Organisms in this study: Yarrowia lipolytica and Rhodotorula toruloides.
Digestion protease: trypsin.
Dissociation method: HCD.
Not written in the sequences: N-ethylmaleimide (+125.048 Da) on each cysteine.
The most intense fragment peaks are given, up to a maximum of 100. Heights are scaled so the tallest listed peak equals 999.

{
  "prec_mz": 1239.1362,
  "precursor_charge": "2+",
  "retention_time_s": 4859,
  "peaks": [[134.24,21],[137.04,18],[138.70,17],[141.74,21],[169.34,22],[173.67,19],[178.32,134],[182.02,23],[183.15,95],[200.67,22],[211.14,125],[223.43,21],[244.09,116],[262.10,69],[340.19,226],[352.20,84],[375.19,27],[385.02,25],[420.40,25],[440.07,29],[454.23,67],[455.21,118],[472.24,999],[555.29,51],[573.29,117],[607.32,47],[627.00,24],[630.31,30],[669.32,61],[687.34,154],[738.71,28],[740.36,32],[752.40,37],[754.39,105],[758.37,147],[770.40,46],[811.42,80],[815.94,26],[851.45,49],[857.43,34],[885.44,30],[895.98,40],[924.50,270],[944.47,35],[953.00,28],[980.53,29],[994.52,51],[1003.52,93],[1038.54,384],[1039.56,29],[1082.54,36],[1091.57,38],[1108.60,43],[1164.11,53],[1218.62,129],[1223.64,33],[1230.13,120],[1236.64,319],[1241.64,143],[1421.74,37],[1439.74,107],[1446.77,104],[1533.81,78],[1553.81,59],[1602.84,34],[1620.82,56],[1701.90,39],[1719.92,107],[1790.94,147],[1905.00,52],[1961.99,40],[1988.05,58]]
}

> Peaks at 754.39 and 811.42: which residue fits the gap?
Gap 57.03: glycine (G), residue mass 57.02.

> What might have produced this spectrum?
TLHPSAFGINPTPLSSVAGGTPLEN - 0.99

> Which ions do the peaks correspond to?
m/z 183.15: internal PL-28
m/z 211.14: internal PL
m/z 244.09: y2-18
m/z 262.10: y2
m/z 340.19: internal PLE
m/z 352.20: b3
m/z 375.19: y3
m/z 454.23: y4-18
m/z 455.21: y4-17
m/z 472.24: y4
m/z 555.29: y5-18
m/z 573.29: y5
m/z 607.32: b6
m/z 630.31: y6
m/z 669.32: y7-18
m/z 687.34: y7
m/z 740.36: y8-18
m/z 754.39: b7
m/z 758.37: y8
m/z 811.42: b8
m/z 851.45: b17-18(2+)
m/z 857.43: y9
m/z 895.98: b18(2+)
m/z 924.50: b9
m/z 944.47: y10
m/z 953.00: b20(2+)
m/z 994.52: b21-18(2+)
m/z 1003.52: b21(2+)
m/z 1038.54: b10
m/z 1108.60: b23(2+)
m/z 1164.11: b24-18(2+)
m/z 1218.62: b12-18
m/z 1223.64: y13-18
m/z 1230.13: parent-18(2+)
m/z 1236.64: b12
m/z 1241.64: y13
m/z 1421.74: y15-18
m/z 1439.74: y15
m/z 1446.77: b14
m/z 1533.81: b15
m/z 1553.81: y16
m/z 1602.84: b16-18
m/z 1620.82: b16
m/z 1701.90: b17-18
m/z 1719.92: b17
m/z 1790.94: b18
m/z 1905.00: b20
m/z 1988.05: b21-18

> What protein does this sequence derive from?
Anthranilate phosphoribosyltransferase (RHTO0S_09e03818g, A0A061BBV0, Rhodotorula toruloides), residues 294 to 318 (not unique: other genes encoding it, 2).

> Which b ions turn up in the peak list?
b3, b6, b7, b8, b9, b10, b12, b14, b15, b16, b17, b18, b20, b21 and b23.

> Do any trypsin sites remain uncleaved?
It has none.